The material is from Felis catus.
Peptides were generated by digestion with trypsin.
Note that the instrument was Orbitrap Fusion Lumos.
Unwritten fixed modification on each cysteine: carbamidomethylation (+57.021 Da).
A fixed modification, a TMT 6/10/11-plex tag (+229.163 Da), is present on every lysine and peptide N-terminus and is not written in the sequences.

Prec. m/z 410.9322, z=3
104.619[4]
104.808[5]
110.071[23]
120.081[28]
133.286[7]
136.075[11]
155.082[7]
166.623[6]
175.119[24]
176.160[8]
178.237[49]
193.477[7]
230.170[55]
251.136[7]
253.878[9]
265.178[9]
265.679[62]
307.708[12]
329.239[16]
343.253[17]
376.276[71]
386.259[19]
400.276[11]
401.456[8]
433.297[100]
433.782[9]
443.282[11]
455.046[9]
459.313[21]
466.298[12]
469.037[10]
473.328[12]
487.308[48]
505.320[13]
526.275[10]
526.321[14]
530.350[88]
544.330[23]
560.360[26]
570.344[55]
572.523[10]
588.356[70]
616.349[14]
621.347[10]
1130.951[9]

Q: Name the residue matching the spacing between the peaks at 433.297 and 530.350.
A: The peaks are 97.053 apart, matching proline (P) with residue mass 97.053.

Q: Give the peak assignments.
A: 376.276 is y1 | 433.297 is y2 | 530.350 is y3 | 265.679 is y3^2 | 329.239 is b1 | 386.259 is b2 | 487.308 is b3 | 588.356 is b4 | 570.344 is b4-H2O | 459.313 is a3 | 560.360 is a4 | 155.082 is int PG | 230.170 is whole tag

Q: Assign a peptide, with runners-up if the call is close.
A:
1) VGTTLPGK: 99%

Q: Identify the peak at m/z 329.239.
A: m/z 329.239 is identified as b1, representing the first residue (V), charge 1+.